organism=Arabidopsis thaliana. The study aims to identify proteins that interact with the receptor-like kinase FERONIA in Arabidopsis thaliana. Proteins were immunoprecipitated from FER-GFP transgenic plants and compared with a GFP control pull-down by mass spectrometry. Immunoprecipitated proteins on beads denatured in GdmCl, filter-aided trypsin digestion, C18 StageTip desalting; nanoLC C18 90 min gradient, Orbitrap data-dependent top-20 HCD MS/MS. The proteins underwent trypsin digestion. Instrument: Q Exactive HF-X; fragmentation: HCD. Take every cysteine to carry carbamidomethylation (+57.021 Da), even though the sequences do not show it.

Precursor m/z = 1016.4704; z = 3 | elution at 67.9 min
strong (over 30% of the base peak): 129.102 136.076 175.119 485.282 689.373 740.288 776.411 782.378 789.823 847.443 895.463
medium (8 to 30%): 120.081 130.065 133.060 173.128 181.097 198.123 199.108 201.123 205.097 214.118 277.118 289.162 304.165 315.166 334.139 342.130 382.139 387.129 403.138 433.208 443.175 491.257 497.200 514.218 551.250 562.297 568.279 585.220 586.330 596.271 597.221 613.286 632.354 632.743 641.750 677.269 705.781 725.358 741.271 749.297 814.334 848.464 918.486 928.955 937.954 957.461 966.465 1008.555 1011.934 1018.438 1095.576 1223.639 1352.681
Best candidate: DDDGHGTHTSSTAAGSVVEGASLLGYASGTAR
Est. probability: 0.90
Modified residues: none
Chemical formula: C124H195N39O51
Share of listed intensity explained: 38%
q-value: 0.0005
Observed mass: 3046.389 Da
Stretches of unproven order: D1-A13, G20-A21, S28-A31
What each peak is:
  136.076 imm Y
  782.378 y8
  740.288 b16-H2O++
  175.119 y1
  895.463 y9
  789.823 b17-H2O++
  749.297 b16++
  1223.639 y13
  1095.576 y11
  1008.555 y10
  725.358 y7
  677.269 b14++
  1352.681 y14
  315.166 int. AGSV
  632.743 b13-H2O++
  705.781 b15++
  491.257 y5
  641.750 b13++
  562.297 y6
  597.221 b12-H2O++